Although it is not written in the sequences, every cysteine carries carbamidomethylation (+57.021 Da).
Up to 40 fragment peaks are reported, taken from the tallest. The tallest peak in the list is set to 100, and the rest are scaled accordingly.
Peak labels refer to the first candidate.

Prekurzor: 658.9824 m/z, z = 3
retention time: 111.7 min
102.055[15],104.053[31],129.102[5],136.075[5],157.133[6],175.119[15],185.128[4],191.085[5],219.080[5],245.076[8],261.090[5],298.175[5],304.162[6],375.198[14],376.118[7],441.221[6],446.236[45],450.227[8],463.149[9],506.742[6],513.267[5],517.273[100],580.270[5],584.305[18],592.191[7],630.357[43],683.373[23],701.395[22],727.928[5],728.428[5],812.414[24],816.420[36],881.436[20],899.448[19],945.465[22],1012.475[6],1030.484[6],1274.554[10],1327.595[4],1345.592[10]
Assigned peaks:
175.119: y1 +R
304.162: y2 +E
375.198: y3 +A
446.236: y4 +A
517.273: y5 +A
630.357: y6 +I
701.395: y7 +A
816.420: y8 +D
945.465: y9 +E
298.175: b3 +TPV
513.267: b5 +SQ
584.305: b6 +A
683.373: b7 +V
812.414: b8 +E
899.448: b9 +S
1030.484: b10 +M
1274.554: b12 +ED
1345.592: b13 +A
881.436: b9-H2O
1012.475: b10-H2O
1327.595: b13-H2O
157.133: internal AI-CO
185.128: internal AI
191.085: internal SM-CO
219.080: internal SM
245.076: internal ED
261.090: internal ME
376.118: internal MED
463.149: internal SMED
102.055: imm. E
104.053: imm. M
Likeliest peptide: TPVSQAVESMEDAIAAAER
Posterior probability: 0.98
Mods: none | Elemental formula: C81H135N23O32S | Theoretical neutral mass: 1973.9364 Da | Precursor mass error: -5.6 ppm | Intensity explained: 91% | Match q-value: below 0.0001 | Measured neutral mass: 1973.925 Da | Order not shown by the fragments: T1-V3, S4-Q5

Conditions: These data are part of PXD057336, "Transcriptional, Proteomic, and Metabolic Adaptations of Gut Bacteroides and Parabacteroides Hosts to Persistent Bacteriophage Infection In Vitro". The enzyme used for digestion was trypsin. The instrument in this experiment was Orbitrap Exploris 480; ions were fragmented by HCD.